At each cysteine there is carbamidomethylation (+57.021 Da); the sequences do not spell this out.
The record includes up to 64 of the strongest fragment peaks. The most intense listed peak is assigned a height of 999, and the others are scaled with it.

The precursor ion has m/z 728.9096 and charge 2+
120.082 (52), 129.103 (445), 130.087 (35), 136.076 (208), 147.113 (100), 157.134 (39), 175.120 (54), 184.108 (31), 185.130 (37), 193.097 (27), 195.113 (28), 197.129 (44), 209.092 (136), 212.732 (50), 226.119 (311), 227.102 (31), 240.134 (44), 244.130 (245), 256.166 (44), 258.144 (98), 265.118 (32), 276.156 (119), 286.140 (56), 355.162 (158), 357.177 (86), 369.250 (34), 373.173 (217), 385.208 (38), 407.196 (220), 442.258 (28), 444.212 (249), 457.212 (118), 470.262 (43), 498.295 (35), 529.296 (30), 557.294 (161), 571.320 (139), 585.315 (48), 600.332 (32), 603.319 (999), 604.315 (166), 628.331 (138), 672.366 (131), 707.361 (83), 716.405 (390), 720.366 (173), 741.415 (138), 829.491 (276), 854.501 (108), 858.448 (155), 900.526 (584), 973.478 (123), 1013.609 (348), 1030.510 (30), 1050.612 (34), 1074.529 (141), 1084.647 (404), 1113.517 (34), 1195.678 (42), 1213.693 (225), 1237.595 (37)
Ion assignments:
147.113 → y1
276.156 → y2
407.196 → y3
603.319 → y5
716.405 → y6
829.491 → y7
900.526 → y8
1013.609 → y9
1084.647 → y10
1213.693 → y11
244.130 → b2
373.173 → b3
444.212 → b4
557.294 → b5
628.331 → b6
741.415 → b7
854.501 → b8
129.103 → y1-18
130.087 → y1-17
258.144 → y2-18
1195.678 → y11-18
226.119 → b2-18
227.102 → b2-17
355.162 → b3-18
529.296 → a5
157.134 → int. AL-28
185.130 → int. AL
197.129 → int. PV
256.166 → int. ALA
369.250 → int. ALAI
385.208 → int. EALA
457.212 → int. PVME
Proposed peptide: DKEALAILPVMEK
Chance of being right: 0.99
Modified residues: none
Monoisotopic mass: 1455.8007 Da
Precursor mass error: +2.7 ppm
Share of listed intensity explained: 74%
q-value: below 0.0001
Protein match: Ribosome-binding ATPase YchF (ychF, Q57BY0)
Position in protein: 156-168
Taxon: Brucella abortus
Precursor neutral mass: 1455.805 Da
Order not fixed by the main ion series: D1-K2, P9-V10

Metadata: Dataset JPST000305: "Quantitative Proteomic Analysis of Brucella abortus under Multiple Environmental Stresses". Material from Brucella abortus was analysed. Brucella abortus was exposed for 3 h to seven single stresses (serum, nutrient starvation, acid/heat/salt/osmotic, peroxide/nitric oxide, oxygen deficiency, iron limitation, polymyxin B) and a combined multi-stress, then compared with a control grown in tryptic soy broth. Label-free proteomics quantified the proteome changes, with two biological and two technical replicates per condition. Sample conditions: strain: 104-M; material: cells. The proteins underwent trypsin digestion. MS/MS acquired on Q Exactive.